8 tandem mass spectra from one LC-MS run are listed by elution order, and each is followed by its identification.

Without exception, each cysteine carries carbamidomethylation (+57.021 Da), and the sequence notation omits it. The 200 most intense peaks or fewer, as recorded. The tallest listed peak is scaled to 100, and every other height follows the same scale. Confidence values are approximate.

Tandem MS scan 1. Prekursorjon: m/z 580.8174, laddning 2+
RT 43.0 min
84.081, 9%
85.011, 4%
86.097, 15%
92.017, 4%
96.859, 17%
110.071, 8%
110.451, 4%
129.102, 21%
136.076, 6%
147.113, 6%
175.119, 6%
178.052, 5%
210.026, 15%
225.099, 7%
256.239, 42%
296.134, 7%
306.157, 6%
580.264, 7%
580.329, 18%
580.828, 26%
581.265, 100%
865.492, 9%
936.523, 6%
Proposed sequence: SHAHALLAANR (90%)
Mods: none; Intensity explained: 17%; Bonds covered: 3 of 10
Annotation:
86.097 immonium L/I
110.071 immonium H
175.119 y1
225.099 b2
296.134 b3
865.492 y8
936.523 y9

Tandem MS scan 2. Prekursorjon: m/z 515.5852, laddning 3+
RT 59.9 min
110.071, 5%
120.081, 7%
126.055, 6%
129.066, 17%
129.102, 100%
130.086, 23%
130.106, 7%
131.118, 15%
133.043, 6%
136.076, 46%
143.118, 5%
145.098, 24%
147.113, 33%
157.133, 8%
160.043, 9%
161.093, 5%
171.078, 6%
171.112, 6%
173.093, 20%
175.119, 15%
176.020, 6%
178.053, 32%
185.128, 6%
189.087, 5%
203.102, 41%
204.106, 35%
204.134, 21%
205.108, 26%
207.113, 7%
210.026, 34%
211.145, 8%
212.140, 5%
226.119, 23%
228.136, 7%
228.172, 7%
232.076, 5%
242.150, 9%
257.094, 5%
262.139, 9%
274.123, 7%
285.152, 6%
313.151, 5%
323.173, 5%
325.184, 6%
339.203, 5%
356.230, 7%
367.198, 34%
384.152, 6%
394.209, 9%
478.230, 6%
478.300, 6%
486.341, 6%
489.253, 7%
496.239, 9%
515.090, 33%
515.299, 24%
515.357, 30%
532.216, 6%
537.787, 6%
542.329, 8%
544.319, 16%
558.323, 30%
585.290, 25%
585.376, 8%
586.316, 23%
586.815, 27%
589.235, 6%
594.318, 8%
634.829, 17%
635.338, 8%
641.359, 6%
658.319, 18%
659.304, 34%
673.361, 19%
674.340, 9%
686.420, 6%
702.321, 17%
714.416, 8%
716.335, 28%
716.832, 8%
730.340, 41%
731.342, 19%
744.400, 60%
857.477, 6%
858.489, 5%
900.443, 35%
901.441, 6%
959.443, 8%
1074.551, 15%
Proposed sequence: ICDKQGIAYEYGK (99%)
Mods: only the fixed ones; Intensity explained: 35%; Bonds covered: 10 of 12; Species: Arabidopsis thaliana
Annotation:
129.102 y1-H2O
130.086 y1-NH3
130.106 y1-H2O M+1
133.043 immonium C(cam)
136.076 immonium Y
147.113 y1
204.134 y2
242.150 internal-GIA
274.123 b2
367.198 y3
478.230 y4-H2O
496.239 y4
532.216 internal-CDKQ
659.304 y5
702.321 b6
716.335 y12²⁺
716.832 y12²⁺ M+1
730.340 y6
731.342 y6 M+1
900.443 y8
901.441 y8 M+1

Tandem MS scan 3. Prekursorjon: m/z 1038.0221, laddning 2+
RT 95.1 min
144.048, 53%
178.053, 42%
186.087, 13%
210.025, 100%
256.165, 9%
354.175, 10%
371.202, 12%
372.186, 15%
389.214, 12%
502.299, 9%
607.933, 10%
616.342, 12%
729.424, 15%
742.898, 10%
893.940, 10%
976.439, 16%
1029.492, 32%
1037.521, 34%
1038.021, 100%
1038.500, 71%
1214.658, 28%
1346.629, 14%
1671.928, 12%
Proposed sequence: GQMSTKEVDEQILNIQNK (90%)
Mods: none; Intensity explained: 34%; Bonds covered: 6 of 17
Annotation:
186.087 b2
371.202 y3-H2O
372.186 y3-NH3
389.214 y3
502.299 y4
616.342 y5
729.424 y6
976.439 b9
1038.021 precursor²⁺
1346.629 b12

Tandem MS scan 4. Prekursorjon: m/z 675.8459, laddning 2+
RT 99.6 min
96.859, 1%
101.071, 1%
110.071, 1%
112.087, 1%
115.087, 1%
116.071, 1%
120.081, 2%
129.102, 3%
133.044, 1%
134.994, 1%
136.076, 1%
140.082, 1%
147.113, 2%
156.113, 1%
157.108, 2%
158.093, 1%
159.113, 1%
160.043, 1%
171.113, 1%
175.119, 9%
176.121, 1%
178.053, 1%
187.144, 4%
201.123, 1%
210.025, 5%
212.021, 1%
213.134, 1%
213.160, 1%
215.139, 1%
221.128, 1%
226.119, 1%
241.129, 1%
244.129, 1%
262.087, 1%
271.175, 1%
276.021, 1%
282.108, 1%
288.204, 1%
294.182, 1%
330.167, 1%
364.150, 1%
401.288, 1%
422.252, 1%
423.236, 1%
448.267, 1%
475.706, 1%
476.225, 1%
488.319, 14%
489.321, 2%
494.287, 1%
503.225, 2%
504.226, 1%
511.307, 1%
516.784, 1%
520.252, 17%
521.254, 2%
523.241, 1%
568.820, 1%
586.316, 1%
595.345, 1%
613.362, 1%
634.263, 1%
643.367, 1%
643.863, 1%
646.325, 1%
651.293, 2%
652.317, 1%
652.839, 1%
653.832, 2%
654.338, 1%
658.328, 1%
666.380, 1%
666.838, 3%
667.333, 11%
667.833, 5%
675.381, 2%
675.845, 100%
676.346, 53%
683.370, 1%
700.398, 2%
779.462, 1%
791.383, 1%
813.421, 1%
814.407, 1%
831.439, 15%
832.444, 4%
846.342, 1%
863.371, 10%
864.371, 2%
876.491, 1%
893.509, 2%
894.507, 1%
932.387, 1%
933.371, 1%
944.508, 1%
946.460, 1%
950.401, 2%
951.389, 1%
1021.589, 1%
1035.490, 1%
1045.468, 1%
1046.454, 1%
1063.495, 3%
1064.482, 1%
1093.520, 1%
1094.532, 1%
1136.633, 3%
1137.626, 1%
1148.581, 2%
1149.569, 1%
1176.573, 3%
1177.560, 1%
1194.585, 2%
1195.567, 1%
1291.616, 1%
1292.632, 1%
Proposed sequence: RTFDMPDSLIR (99%)
Mods: none; Intensity explained: 84%; Bonds covered: 8 of 10
Annotation:
112.087 immonium R-NH3
120.081 immonium F
157.108 y1-H2O
158.093 y1-NH3
175.119 y1
176.121 y1 M+1
201.123 internal-SL
241.129 b2-NH3
271.175 y2-NH3
288.204 y2
364.150 internal-TFD
401.288 y3
475.706 b8²⁺
488.319 y4
489.321 y4 M+1
503.225 b4-NH3
504.226 b4-NH3 M+1
520.252 b4
521.254 b4 M+1
523.241 b9-H2O²⁺
586.316 y5-NH3
634.263 b5-NH3
651.293 b5
666.838 precursor-H2O²⁺
667.333 precursor-NH3²⁺
667.833 precursor-NH3²⁺ M+1
675.845 precursor²⁺
676.346 precursor²⁺ M+1
683.370 y6-NH3
700.398 y6
813.421 y7-H2O
814.407 y7-NH3
831.439 y7
832.444 y7 M+1
846.342 b7-NH3
863.371 b7
864.371 b7 M+1
932.387 b8-H2O
933.371 b8-NH3
946.460 y8
950.401 b8
1035.490 a9
1045.468 b9-H2O
1046.454 b9-NH3
1063.495 b9
1148.581 a10
1176.573 b10
1177.560 y10-NH3
1194.585 y10

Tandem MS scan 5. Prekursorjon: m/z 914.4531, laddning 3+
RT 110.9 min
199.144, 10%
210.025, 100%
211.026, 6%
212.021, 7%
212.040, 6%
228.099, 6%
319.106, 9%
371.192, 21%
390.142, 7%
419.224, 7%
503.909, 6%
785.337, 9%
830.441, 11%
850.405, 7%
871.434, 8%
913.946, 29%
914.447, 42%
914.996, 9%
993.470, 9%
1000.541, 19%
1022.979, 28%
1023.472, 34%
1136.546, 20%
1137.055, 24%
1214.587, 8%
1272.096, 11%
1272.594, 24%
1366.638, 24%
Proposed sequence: VVDGVVQPCRDMAGEQGIDELGAVAR (90%)
Mods: only the fixed ones; Intensity explained: 50%; Bonds covered: 7 of 25
Annotation:
199.144 b2
371.192 b4
830.441 y8
914.447 precursor³⁺
1000.541 y10
1022.979 y19²⁺
1023.472 y19²⁺ M+1
1136.546 y21²⁺
1137.055 y21²⁺ M+1
1214.587 y23²⁺
1272.096 y24²⁺
1272.594 y24²⁺ M+1

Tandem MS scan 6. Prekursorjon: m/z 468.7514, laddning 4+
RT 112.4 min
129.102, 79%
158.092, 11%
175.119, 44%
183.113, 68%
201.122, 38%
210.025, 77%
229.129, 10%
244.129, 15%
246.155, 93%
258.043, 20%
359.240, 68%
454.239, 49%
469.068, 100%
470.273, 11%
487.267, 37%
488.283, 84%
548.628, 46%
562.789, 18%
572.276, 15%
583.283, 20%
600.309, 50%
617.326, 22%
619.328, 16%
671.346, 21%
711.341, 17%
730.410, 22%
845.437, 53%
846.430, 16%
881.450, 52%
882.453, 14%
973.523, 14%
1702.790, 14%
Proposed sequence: EVSREQAVKDLEEIAR (99%)
Mods: none; Intensity explained: 62%; Bonds covered: 9 of 15; Species: Arabidopsis thaliana
Annotation:
158.092 y1-NH3
175.119 y1
201.122 a2
229.129 y2-NH3
244.129 internal-KD
246.155 y2
359.240 y3
454.239 b4-H2O
470.273 y4-H2O
487.267 y8²⁺
488.283 y4
548.628 y14³⁺
562.789 b10-H2O²⁺
583.283 b5-H2O
617.326 y5
619.328 b11-H2O²⁺
711.341 b6-H2O
730.410 y6
845.437 y7
881.450 b8-H2O
882.453 b8-H2O M+1
973.523 y8

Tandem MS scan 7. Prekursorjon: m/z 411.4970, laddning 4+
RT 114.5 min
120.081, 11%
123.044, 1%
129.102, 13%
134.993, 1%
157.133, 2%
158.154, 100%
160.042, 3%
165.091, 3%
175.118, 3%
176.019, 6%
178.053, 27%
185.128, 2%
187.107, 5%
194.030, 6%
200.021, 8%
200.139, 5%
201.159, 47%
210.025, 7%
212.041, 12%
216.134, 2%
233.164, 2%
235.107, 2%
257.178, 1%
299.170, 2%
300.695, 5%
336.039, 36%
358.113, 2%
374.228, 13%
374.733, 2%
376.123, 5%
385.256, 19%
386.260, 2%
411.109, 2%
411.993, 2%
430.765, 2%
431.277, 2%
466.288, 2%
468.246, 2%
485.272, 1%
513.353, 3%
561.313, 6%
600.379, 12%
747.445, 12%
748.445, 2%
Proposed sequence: NLKELNAIFSKPLR (99%)
Mods: none; Intensity explained: 25%; Bonds covered: 8 of 13
Annotation:
120.081 immonium F
175.118 y1
200.139 a2
257.178 y4²⁺
299.170 internal-LNA
300.695 y5²⁺
374.228 y6²⁺
374.733 y6²⁺ M+1
385.256 y3
386.260 y3 M+1
430.765 y7²⁺
466.288 y8²⁺
468.246 b4-NH3
485.272 b4
513.353 y4
600.379 y5
747.445 y6
748.445 y6 M+1

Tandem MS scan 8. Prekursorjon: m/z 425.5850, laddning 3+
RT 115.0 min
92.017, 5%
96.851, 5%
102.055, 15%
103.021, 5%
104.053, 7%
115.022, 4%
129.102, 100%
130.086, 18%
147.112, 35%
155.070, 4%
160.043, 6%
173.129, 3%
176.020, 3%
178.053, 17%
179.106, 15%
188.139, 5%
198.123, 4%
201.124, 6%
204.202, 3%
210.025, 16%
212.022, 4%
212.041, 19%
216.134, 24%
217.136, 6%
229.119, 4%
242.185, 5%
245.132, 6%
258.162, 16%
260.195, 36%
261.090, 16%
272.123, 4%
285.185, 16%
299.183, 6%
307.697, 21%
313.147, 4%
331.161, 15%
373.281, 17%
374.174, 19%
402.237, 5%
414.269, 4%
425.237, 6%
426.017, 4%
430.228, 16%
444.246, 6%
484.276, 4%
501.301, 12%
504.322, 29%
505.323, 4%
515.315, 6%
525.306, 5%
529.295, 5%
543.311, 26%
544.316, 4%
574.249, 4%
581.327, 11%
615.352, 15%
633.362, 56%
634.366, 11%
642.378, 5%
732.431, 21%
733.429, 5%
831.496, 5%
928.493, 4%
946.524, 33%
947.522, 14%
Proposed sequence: ISKDVVEMLLK (99%)
Mods: none; Intensity explained: 74%; Bonds covered: 10 of 10
Annotation:
102.055 immonium E
104.053 immonium M
129.102 y1-H2O
130.086 y1-NH3
147.112 y1
173.129 a2
188.139 internal-SK-CO
198.123 internal-SK-H2O
201.124 b2
216.134 internal-SK
217.136 internal-ML-CO
229.119 internal-VE
242.185 y2-H2O
245.132 internal-ML
260.195 y2
261.090 internal-EM
313.147 internal-SKD-H2O
331.161 internal-SKD
373.281 y3
374.174 internal-EML
430.228 internal-SKDV
444.246 b4
504.322 y4
505.323 y4 M+1
515.315 a5
525.306 b5-H2O
529.295 y9-NH3²⁺
543.311 b5
544.316 b5 M+1
581.327 y10²⁺
615.352 y5-H2O
633.362 y5
634.366 y5 M+1
642.378 b6
732.431 y6
733.429 y6 M+1
831.496 y7
946.524 y8
947.522 y8 M+1

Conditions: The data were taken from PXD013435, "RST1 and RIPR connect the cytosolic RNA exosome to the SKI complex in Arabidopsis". The sample material stems from Arabidopsis thaliana. Co-immunoprecipitation proteomics in Arabidopsis flower buds to identify partners of the cytosolic RNA exosome. GFP-tagged RST1, RIPR, RRP41, RRP45B/CER7 and RRP45A were used as baits, compared with control IPs (wild type or free GFP with anti-GFP antibodies, and anti-HA IPs). Flower buds lysed in Tris/NaCl/Triton buffer; anti-GFP (or anti-HA control) magnetic microbead IP on MACS columns; on-bead elution, trypsin digestion; nanoLC-MS/MS on EASY-nLC 1000 with Q Exactive Plus. Digestion was done with trypsin.